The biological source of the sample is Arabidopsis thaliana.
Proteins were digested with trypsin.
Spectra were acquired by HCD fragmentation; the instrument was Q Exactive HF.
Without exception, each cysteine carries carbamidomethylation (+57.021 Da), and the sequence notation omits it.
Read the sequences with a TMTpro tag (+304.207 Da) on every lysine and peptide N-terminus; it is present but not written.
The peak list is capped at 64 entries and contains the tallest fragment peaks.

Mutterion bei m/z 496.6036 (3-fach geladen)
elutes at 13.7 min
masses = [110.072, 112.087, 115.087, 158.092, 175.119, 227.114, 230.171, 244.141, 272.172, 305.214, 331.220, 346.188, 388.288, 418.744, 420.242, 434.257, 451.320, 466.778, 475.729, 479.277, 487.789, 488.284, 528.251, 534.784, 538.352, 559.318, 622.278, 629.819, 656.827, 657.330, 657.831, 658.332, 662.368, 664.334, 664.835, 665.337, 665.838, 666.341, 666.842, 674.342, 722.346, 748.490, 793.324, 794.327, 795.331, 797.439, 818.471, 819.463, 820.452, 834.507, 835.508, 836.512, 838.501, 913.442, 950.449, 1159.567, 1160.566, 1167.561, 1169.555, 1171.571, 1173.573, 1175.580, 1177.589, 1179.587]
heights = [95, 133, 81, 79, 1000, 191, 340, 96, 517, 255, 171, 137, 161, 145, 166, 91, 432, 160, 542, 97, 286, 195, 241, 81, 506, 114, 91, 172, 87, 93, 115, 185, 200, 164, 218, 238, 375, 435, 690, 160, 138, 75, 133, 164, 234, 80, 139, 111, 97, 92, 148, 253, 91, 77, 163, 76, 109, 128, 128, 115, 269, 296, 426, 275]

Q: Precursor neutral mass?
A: Take the m/z, subtract 1.00728, multiply what remains by 3, and you get 1486.789 Da.

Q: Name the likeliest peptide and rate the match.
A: DRDSGDSK (confidence 95%)

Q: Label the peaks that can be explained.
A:
imm R-NH3	112.09
tag ion	305.21
b3 2+	346.19
b1	420.24
y1	451.32
b6 2+	475.73
y7 2+	534.78
y2	538.35
b2-NH3	559.32
b3-NH3	674.34
y5	797.44
b6	950.45